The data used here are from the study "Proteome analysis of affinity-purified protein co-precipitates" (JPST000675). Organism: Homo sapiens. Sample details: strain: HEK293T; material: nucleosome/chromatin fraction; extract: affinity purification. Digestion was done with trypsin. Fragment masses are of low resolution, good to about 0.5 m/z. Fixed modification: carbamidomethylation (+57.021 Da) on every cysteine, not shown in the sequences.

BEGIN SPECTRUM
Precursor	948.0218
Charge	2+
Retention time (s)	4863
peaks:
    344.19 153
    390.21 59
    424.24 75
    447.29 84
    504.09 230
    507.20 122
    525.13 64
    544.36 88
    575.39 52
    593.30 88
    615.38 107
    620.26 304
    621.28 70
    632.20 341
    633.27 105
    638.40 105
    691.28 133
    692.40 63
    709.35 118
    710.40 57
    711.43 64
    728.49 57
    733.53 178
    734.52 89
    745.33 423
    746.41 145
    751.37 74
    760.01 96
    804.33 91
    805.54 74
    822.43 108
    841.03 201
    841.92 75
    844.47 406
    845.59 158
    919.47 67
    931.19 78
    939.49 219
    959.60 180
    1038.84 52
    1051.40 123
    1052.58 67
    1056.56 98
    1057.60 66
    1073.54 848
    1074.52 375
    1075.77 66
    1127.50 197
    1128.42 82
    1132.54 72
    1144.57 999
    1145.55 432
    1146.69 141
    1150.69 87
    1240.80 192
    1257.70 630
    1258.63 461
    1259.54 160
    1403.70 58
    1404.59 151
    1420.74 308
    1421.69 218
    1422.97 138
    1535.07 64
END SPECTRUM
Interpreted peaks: {"390.21": "y3 +SKR", "632.20": "y5 +QN", "745.33": "y6 +I", "844.47": "y7 +V", "959.60": "y8 +D", "1073.54": "y9 +N", "1144.57": "y10 +A", "1257.70": "y11 +L", "1420.74": "y12 +Y", "841.03": "y14++ +FL", "638.40": "b5", "751.37": "b6 +L", "822.43": "b7 +A", "1051.40": "b9 +ND", "1150.69": "b10 +V", "615.38": "y5-NH3", "728.49": "y6-NH3", "1056.56": "y9-NH3", "1127.50": "y10-NH3", "1403.70": "y12-NH3", "344.19": "b3-H2O", "620.26": "b5-H2O", "733.53": "b6-H2O", "804.33": "b7-H2O", "919.47": "b8-NH3", "1132.54": "b10-H2O", "447.29": "a4", "633.27": "y5 isotope", "734.52": "b6-H2O isotope", "746.41": "y6 isotope", "845.59": "y7 isotope", "1052.58": "b9 isotope", "1057.60": "y9-NH3 isotope", "1074.52": "y9 isotope", "1128.42": "y10-NH3 isotope", "1145.55": "y10 isotope", "1258.63": "y11 isotope", "1421.69": "y12 isotope"}
Best candidate: LTFLYLANDVIQNSKR
Assignment confidence: 0.99
Calculated monoisotopic mass: 1894.0312 Da
Error: -1.2 ppm
Backbone bonds with an ion: 10 of 15
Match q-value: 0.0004
Precursor neutral mass: 1894.029 Da
Order not fixed by the main ion series: L1-T2, F3-L4, Q12-N13, S14-R16